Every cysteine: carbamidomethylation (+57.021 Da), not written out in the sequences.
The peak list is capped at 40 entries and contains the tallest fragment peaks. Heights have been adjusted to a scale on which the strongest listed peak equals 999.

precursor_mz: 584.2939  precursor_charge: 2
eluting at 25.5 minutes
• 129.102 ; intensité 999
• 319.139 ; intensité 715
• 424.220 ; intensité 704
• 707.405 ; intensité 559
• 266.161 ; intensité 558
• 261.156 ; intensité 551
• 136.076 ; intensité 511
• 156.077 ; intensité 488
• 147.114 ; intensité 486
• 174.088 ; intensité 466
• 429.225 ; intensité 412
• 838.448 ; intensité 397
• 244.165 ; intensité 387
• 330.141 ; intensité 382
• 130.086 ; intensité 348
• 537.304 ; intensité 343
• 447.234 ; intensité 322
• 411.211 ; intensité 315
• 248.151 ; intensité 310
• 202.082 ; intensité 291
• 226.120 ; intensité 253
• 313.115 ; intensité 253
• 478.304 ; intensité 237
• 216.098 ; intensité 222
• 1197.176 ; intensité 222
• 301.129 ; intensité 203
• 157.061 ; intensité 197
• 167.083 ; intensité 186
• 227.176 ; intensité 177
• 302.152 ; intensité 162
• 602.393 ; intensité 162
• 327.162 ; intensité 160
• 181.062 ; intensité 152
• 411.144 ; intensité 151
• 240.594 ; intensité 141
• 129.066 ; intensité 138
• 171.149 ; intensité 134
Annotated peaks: y1-H2O 129.102; y1-NH3 130.086; Imm-Y 136.076; y1 147.114; a2 174.088; b2 202.082; SQ internal 216.098; LI internal 227.176; y2 261.156; MGL internal 302.152; b3-NH3 313.115; b3 330.141; y7-NH3++ 411.211; y3 424.220; y4 537.304; y6 707.405; y7 838.448
Candidate sequences:
  NSQMGLIYNK (99%)
Calculated mass: 1166.5754 Da | Precursor error: -1.8 ppm | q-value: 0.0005 | Residues the ladder does not order: N1-S2, G5-L6

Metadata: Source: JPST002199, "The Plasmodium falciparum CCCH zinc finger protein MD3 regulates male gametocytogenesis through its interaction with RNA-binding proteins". The peptides come from proteins digested with trypsin. Acquired with HCD fragmentation.